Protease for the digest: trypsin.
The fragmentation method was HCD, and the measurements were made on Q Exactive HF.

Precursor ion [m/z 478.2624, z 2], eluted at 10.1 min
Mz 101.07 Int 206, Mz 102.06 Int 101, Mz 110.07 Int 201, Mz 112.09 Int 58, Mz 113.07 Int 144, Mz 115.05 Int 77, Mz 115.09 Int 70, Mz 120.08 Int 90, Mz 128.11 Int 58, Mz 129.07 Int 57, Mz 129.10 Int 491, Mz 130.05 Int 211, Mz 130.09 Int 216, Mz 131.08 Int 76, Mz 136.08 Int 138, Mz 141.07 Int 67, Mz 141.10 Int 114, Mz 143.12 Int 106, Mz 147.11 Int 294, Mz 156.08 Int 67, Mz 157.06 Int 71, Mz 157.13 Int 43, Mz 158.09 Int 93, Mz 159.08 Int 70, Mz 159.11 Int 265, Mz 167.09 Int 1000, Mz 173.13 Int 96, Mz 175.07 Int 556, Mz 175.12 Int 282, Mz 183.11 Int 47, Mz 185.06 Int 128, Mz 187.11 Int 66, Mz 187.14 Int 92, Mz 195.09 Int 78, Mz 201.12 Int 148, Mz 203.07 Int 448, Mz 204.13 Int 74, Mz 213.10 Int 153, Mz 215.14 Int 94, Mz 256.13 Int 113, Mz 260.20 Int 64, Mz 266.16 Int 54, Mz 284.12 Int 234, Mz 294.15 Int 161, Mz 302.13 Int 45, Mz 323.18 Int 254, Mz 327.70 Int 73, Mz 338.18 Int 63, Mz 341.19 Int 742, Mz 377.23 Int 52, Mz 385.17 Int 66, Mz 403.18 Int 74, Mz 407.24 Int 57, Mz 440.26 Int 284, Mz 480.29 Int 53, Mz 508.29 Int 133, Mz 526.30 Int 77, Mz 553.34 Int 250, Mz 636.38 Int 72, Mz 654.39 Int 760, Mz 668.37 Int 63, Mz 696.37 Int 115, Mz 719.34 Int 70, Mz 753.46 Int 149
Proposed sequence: DSVTLVH(cam)K
Estimated confidence: 0.75
Observed mass: 954.510 Da
Peak assignments: 110.07 Imm-H; 129.10 y1-H2O; 130.09 y1-NH3; 147.11 y1; 159.11 internal-SV-CO; 173.13 internal-VT-CO; 175.07 a2; 183.11 internal-VT-H2O; 185.06 b2-H2O; 187.11 internal-SV; 187.14 internal-TL-CO; 201.12 internal-VT; 203.07 b2; 215.14 internal-TL; 266.16 internal-VH(cam)-CO; 284.12 b3-H2O; 294.15 internal-VH(cam); 302.13 b3; 323.18 y2-H2O; 327.70 y5++; 341.19 y2; 377.23 y6++; 385.17 b4-H2O; 403.18 b4; 407.24 internal-LVH(cam); 440.26 y3; 508.29 internal-TLVH(cam); 553.34 y4; 636.38 y5-H2O; 654.39 y5; 753.46 y6